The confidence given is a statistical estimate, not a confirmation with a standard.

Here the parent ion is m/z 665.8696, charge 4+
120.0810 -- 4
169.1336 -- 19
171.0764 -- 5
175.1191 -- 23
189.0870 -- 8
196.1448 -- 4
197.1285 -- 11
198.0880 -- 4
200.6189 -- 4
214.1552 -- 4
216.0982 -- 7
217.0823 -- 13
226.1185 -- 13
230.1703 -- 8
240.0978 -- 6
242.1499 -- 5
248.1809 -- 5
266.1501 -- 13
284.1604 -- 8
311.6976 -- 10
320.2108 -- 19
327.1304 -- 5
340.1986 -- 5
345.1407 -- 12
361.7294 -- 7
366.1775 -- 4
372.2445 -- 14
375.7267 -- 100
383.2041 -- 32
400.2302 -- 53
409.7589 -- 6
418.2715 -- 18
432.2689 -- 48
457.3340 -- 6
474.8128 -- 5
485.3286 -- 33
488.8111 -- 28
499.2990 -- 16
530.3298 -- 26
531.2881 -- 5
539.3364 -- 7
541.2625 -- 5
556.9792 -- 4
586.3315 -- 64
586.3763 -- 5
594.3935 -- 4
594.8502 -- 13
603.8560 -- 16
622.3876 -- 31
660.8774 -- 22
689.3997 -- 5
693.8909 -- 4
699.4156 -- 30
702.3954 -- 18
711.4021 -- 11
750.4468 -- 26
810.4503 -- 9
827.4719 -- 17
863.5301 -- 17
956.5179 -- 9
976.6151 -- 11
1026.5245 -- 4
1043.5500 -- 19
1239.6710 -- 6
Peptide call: [TMT6plex]-AAIHQILTENTPVSEQLSVPQR (99%)
Chemical formula: C113[13C]4H195N32[15N]O37
Bond coverage: 18 of 21
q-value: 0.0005
From protein: Tudor and KH domain-containing protein (TDRKH, Q9Y2W6)
Position in protein: 113-134
Species: Homo sapiens
Neutral mass: 2659.449 Da
Assignments: 169.1336: int(PV-CO), 175.1191: y1, 189.0870: int(SE-CO), 197.1285: int(PV), 198.0880: int(NT-H2O), 200.6189: y3^2, 214.1552: int(QI-CO), 216.0982: int(NT), 217.0823: int(SE), 226.1185: int(PQ), 230.1703: cleaved tag, 242.1499: int(QI), 266.1501: int(PVS-H2O), 284.1604: int(PVS), 311.6976: b4^2, 327.1304: int(TEN-H2O), 345.1407: int(TEN), 372.2445: b2, 375.7267: b5^2, 383.2041: y3-NH3, 400.2302: y3, 432.2689: b6^2, 457.3340: a3, 485.3286: b3, 488.8111: b7^2, 499.2990: y4, 530.3298: b8-H2O^2, 539.3364: b8^2, 541.2625: int(PVSEQ), 586.3315: y5, 594.3935: a4, 594.8502: b9-H2O^2, 603.8560: b9^2, 622.3876: b4, 660.8774: b10^2, 699.4156: y6, 702.3954: b11-H2O^2, 711.4021: b11^2, 750.4468: b5, 810.4503: y7-NH3, 827.4719: y7, 863.5301: b6, 956.5179: y8, 976.6151: b7, 1026.5245: y9-NH3, 1043.5500: y9, 1239.6710: y11

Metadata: Source species: Homo sapiens. Experimental condition: material: lung tissue; clinical group: never-smoker lung adenocarcinoma without EGFR or ALK alteration; extract: tryptic peptides, high-pH reversed-phase fraction, global proteome; fraction: 7. The proteins were cleaved with trypsin. Instrument used: Q Exactive. Fragmentation used: HCD.